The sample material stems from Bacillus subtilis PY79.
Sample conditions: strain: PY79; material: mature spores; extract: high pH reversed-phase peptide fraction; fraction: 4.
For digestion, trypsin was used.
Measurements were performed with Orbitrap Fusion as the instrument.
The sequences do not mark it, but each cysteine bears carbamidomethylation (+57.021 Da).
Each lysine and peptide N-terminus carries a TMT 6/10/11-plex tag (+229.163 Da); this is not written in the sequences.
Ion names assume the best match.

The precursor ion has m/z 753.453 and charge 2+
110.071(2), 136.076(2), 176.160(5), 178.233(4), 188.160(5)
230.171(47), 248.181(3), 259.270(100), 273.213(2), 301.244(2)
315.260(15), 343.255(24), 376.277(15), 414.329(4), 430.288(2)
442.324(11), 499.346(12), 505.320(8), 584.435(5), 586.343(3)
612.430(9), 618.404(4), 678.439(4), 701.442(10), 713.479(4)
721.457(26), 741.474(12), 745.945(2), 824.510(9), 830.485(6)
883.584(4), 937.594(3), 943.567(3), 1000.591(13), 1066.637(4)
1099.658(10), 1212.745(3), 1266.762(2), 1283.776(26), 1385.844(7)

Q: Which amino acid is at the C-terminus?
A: Lysine (K).

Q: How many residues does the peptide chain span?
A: Length: 9 residues.

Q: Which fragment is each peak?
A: {"y1": 376.277, "y2": 505.320, "y3": 618.404, "b1": 343.255, "b2": 442.324, "b3": 499.346, "b4": 612.430, "b5": 741.474, "y4-CH4SO": 701.442, "y5-CH4SO": 830.485, "y6-CH4SO": 943.567, "y7-CH4SO": 1000.591, "y8-CH4SO": 1099.658, "b6-CH4SO": 824.510, "b7-CH4SO": 937.594, "b8-CH4SO": 1066.637, "a1": 315.260, "a2": 414.329, "a4": 584.435, "a5": 713.479, "parent-CH4SO++": 721.457, "whole tag": 230.171}

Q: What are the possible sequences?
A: LVGLEM[Oxidation]IEK - secure

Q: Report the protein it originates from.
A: Aminomethyltransferase (gcvT, P54378), residues 285 to 293.

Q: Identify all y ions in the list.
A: y1, y2 and y3.

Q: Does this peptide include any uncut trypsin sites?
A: Missed cleavages: none.